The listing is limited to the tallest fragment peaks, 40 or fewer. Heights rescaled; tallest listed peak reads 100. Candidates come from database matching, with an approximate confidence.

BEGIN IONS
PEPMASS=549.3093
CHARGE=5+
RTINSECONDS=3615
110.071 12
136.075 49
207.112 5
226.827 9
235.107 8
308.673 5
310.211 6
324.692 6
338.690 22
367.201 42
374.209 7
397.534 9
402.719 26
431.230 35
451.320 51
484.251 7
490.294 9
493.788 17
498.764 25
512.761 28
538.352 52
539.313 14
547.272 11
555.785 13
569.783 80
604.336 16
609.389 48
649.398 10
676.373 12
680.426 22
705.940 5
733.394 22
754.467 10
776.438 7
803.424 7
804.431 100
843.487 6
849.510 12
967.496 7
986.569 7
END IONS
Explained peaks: {"110.07": "immonium H", "136.08": "immonium Y", "310.21": "int. PIV", "338.69": "b3++", "374.21": "b4++", "402.72": "b5++", "431.23": "b6++", "451.32": "y1+", "493.79": "y6++", "512.76": "b7++", "539.31": "b2+", "569.78": "b8++", "649.40": "y9++", "676.37": "b3+", "705.94": "y10++", "754.47": "y11++", "776.44": "a5+", "804.43": "b5+", "849.51": "y5+", "986.57": "y6+"}
Peptide matches:
1) [TMTpro]-YAHAGGYNPPIVVIHGNQVK[TMTpro] (90%)
Modifications: a TMTpro tag on the N-terminus and a TMTpro tag on K20; Molecular formula: C114[13C]14H198N30[15N]4O32; Precursor mass error: -5.9 ppm; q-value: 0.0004; Neutral mass: 2741.510 Da; Order taken from the database: Y1-A2, V12-I14, G16-V19
Probable second peptide in the scan: [TMTpro]-ANWGAYAASK[TMTpro], charge 3, m/z 549.64; its peaks: b2+ 490.29, y2+ 538.35, y3+ 609.39, y4+ 680.43, b4+ 733.39, y5+ 843.49, b6+ 967.50

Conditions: The proteins underwent trypsin digestion. Spectra were acquired on Orbitrap Fusion Lumos.